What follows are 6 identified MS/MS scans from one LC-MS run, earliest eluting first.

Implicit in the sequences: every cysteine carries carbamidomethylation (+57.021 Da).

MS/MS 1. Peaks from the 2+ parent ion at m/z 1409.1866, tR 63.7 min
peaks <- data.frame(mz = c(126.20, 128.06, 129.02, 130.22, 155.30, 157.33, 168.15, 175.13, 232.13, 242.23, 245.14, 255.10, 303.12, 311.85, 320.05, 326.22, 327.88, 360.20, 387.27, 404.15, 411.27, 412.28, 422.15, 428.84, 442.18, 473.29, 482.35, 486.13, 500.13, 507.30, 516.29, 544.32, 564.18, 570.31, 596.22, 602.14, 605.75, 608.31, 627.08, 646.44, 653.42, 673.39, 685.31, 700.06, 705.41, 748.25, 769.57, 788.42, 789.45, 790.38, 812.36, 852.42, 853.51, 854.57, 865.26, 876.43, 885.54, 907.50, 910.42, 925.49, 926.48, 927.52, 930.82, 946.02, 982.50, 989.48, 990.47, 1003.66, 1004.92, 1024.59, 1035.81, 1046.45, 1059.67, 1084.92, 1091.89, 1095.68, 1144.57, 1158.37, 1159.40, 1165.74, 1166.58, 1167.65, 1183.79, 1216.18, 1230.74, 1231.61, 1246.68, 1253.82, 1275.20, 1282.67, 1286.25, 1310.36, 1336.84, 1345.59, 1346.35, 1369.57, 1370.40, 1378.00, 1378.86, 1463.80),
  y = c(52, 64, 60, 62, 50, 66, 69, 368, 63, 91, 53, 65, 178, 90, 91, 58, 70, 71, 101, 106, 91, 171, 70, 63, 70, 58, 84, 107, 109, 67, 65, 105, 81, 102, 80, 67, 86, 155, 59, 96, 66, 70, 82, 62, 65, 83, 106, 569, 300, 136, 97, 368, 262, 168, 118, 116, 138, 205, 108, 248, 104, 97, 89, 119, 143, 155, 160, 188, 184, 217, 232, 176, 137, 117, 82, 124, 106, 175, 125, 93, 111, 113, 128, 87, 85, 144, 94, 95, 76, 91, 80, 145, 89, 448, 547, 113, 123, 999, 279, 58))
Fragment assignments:
852.42  y8
175.13  y1
1035.81  y21^2+
303.12  y3
1046.45  y10
989.48  y9 or b9
608.31  y6
876.43  b8
486.13  b5-18
404.15  y4
242.23  b3
1230.74  y12
748.25  b7
168.15  b2-17
Suggested sequence: ALGM[Oxidation]DEDKLNVSGGAIALGHPFGM[Oxidation]TGAR (confidence 0.99)

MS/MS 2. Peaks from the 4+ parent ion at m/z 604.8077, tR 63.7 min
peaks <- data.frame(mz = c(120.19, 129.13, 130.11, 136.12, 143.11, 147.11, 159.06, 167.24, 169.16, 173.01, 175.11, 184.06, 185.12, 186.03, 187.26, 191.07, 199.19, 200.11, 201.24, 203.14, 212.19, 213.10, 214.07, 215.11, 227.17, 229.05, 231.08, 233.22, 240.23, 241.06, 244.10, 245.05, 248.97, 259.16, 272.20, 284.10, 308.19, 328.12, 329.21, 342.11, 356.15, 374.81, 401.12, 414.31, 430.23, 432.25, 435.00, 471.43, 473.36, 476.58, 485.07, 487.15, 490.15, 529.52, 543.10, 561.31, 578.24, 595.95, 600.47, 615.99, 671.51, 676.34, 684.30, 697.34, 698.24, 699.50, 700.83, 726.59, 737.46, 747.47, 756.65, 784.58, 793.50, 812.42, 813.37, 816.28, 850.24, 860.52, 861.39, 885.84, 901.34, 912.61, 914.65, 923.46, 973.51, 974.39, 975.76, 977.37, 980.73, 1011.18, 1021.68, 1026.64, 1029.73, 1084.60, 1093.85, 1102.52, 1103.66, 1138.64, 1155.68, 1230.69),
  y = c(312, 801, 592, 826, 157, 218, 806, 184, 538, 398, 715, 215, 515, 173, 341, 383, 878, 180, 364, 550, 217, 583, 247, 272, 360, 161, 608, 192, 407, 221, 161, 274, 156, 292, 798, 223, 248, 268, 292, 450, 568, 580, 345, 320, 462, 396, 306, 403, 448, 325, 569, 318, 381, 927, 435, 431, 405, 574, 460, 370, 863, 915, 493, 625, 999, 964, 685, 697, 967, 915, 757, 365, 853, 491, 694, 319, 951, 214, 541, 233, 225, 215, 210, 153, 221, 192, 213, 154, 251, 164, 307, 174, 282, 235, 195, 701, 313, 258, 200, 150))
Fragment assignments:
529.52  b10^2+ or y13^3+
676.34  y5
747.47  y6
793.50  y13^2+
129.13  b2
175.11  y1
1102.52  y9
600.47  precursor-18^4+
561.31  y4
432.25  y3
615.99  y10^2+
1103.66  y9 isotope
1029.73  y17^2+
1084.60  y9-18
973.51  y8
212.19  b3-18
860.52  y7
1230.69  y10
Suggested sequence: GATEEEDVLLEKELLADEKER (confidence 0.99)

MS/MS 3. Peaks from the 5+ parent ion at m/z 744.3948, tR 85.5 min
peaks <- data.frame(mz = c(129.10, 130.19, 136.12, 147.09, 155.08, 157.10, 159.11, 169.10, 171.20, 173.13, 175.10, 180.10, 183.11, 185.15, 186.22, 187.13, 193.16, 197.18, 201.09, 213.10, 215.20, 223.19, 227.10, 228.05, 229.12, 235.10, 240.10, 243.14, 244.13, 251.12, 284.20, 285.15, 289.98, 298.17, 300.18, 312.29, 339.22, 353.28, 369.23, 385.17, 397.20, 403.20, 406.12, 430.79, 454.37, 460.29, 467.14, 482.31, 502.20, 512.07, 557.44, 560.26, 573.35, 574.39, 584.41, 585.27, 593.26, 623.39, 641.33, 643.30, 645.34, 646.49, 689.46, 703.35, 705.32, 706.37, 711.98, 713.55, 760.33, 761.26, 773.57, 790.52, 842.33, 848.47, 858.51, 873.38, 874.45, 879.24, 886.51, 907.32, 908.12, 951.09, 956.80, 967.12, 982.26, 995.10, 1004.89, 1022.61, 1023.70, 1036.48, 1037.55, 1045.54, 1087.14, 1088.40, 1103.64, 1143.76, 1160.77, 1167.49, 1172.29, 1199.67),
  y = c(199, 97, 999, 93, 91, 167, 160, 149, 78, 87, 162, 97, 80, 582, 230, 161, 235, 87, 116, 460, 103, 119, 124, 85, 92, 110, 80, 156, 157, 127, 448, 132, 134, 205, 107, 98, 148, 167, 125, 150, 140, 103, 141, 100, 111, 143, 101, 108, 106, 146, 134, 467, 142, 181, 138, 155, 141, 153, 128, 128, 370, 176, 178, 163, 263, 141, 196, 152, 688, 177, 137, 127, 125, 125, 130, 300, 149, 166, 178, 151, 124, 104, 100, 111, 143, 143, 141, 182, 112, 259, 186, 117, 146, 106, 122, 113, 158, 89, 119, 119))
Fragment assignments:
136.12  imm(Y)
760.33  y7
185.15  a2
213.10  b2
284.20  b3
645.34  y6
873.38  y8
1036.48  y9
1037.55  y9 isotope
761.26  y7 isotope
646.49  y6 isotope
157.10  y1-18
175.10  y1
385.17  y3-18 or b8^2+
460.29  y4
397.20  b4
369.23  a4
482.31  a5
403.20  y3
Suggested sequence: VLALLGDSVTTDHISPAGAIKPGTPAAQYLDANGVER (confidence 0.90)

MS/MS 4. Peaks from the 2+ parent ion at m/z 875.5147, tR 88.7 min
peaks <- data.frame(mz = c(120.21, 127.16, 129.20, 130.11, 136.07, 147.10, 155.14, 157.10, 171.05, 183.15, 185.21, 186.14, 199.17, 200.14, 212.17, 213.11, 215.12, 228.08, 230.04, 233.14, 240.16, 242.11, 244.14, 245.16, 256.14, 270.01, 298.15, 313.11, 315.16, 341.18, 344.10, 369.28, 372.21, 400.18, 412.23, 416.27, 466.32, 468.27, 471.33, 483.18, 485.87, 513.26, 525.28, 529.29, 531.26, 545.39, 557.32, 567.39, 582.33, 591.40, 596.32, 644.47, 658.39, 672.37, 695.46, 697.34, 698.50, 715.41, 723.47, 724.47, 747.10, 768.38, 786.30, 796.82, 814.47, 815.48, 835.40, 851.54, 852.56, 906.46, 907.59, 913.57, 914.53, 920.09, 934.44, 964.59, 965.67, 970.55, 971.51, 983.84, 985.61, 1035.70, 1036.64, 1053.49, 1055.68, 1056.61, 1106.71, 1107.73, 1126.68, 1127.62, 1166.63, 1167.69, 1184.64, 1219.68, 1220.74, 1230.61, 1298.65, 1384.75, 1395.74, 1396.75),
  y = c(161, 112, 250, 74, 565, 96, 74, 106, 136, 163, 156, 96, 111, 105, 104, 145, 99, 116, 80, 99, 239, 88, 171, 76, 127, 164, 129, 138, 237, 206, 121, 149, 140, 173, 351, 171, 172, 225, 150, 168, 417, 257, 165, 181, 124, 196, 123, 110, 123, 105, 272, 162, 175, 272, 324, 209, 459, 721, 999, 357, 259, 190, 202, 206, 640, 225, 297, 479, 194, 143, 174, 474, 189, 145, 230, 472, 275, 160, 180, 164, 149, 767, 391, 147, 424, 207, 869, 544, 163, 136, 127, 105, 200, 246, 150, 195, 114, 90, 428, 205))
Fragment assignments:
723.47  y6
1106.71  y10
1035.70  y9
715.41  b8
1107.73  y10 isotope
851.54  y7
964.59  y8
1036.64  y9 isotope
724.47  y6 isotope
412.23  b5-18
965.67  y8 isotope
747.10  y14^2+
513.26  b6-18 or y4
1219.68  b13-18 or y11
240.16  b3-18
315.16  b4
697.34  b8-18
786.30  b9
852.56  y7 isotope
768.38  b9-18
400.18  y3
244.14  y2
644.47  b7
531.26  b6
147.10  y1
230.04  a3
Suggested sequence: GTVGDTLAALQPLLRPK (confidence 0.99)

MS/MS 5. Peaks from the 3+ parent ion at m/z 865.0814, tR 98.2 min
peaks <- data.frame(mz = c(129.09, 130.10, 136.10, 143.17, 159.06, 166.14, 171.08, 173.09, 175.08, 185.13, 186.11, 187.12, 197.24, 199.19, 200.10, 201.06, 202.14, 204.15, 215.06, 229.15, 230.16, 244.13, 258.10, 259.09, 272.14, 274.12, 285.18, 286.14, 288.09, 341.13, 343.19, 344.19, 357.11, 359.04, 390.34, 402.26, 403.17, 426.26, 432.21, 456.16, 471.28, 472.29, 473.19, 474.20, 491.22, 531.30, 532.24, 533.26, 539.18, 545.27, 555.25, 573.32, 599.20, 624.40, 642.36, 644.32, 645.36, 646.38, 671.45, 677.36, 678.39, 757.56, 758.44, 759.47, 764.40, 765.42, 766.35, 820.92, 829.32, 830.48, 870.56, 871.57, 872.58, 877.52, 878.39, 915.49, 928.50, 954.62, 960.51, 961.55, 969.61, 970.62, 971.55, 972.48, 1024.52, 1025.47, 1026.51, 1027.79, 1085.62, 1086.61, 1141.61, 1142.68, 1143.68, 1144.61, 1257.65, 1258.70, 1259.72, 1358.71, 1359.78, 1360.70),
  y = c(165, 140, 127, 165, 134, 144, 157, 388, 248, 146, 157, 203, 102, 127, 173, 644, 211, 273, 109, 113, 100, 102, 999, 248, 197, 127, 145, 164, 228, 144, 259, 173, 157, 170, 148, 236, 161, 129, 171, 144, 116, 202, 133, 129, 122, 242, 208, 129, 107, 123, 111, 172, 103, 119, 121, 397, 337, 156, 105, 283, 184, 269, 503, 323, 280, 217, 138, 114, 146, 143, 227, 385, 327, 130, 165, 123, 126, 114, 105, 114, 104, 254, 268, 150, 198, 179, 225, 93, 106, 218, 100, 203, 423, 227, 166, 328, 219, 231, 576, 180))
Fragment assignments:
201.06  b2
758.44  b8
644.32  b7
173.09  a2
759.47  b8 isotope
677.36  y7
764.40  y8
204.15  y2
187.12  y2-17
1024.52  y10
272.14  b3
573.32  b6
129.09  y1-18
186.11  y2-18
390.34  y4
829.32  b9
285.18  y3-18
341.13  b4-18
456.16  b5-18
877.52  y9
928.50  b10
915.49  b19^2+
545.27  a6
491.22  y5
555.25  b6-18
244.13  a3
Suggested sequence: AEASDVANAVLDGADAVM[Oxidation]LSGETSVGK (confidence 0.99)

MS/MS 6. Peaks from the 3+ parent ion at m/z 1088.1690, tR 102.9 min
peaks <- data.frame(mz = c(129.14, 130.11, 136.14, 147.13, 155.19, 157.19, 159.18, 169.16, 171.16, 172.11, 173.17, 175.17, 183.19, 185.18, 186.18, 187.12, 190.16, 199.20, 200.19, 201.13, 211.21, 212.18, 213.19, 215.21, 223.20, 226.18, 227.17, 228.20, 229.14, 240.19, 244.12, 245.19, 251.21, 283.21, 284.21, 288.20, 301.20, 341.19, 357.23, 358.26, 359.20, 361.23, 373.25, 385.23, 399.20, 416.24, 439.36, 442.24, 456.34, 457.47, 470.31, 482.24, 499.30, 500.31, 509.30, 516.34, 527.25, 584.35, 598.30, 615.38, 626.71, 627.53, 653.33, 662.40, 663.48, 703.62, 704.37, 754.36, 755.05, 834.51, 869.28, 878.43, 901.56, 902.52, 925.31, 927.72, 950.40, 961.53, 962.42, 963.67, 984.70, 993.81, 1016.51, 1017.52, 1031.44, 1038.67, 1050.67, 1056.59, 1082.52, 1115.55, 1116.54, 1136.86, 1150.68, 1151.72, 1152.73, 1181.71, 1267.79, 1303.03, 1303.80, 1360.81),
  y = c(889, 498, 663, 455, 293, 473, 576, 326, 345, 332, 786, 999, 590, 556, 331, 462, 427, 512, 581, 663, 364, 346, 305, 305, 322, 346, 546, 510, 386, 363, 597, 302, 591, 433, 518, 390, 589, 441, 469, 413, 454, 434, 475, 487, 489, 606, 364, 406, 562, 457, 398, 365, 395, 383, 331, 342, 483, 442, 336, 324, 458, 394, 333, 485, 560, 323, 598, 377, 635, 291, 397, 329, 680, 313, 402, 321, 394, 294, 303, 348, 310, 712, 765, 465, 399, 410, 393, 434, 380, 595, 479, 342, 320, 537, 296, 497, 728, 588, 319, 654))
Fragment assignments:
175.17  y1
173.17  b2
1016.51  y8
993.81  y17^2+
901.56  y7
136.14  imm(Y)
416.24  b4
1115.55  y9
301.20  b3
1303.03  y23^2+
1116.54  y9 isotope
157.19  y1-18
1017.52  y8 isotope
361.23  y3
925.31  y16^2+ or b26^3+
1082.52  precursor-18^3+
754.36  y6
653.33  y5
878.43  b17^2+
902.52  y7 isotope
155.19  b2-18
Suggested sequence: DGQDGADAGDYVLHLIDTPGHVDFTYEVSR (confidence 0.99)

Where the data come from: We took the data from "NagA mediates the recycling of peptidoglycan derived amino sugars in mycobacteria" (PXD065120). The sample originates from Mycolicibacterium smegmatis. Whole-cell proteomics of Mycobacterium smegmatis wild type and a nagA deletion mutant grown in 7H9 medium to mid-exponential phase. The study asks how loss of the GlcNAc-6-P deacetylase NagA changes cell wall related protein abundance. The sample was digested using trypsin. Instrument | Orbitrap Fusion. The fragment scans are low resolution (about ±0.5 m/z).